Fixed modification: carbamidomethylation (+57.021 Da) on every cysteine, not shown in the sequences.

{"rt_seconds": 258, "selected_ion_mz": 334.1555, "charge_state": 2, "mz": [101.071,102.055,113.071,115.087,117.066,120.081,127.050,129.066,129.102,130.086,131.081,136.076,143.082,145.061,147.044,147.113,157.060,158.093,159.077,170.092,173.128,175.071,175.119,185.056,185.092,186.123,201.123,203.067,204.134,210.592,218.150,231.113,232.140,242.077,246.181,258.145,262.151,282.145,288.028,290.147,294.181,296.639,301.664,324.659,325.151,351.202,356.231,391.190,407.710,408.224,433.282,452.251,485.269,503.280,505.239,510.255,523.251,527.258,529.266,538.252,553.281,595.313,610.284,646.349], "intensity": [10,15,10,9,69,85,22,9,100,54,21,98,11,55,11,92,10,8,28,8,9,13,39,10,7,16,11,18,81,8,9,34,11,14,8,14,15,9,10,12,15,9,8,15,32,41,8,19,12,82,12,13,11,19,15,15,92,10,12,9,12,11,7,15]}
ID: GSDGFGK
Posterior probability: 99%
Elemental formula: C28H42N8O11
Mass error: -1.3 ppm
Share of listed intensity explained: 58%
Bond coverage: 6 of 6
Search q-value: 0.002
Neutral mass: 666.296 Da
Order not fixed by the main ion series: none
Annotation:
  147.11 y1+
  204.13 y2+
  351.20 y3+
  408.22 y4+
  523.25 y5+
  610.28 y6+
  145.06 b2+
  129.10 y1-H2O+
  130.09 y1-NH3+
  186.12 y2-H2O+
  505.24 y5-H2O+
  296.64 y6-H2O++
  127.05 b2-H2O+
  242.08 b3-H2O+
  117.07 a2+
  325.15 precursor-H2O++
  175.07 internal-SD-CO
  185.06 internal-SD-H2O
  203.07 internal-SD
  120.08 Imm-F

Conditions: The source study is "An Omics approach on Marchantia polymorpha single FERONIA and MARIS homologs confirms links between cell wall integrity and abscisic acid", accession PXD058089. Taxonomy: Marchantia polymorpha. Experimental condition: run type: fraction series; material: thallus with rhizoids; pooled conditions: Tak-1, Tak-2, Mpfer-1, Mpmri-1; extract: strong cation exchange fractionation; fraction: SCX fraction 5. Digest: trypsin. The instrument was Q Exactive Plus, and the fragmentation method was HCD.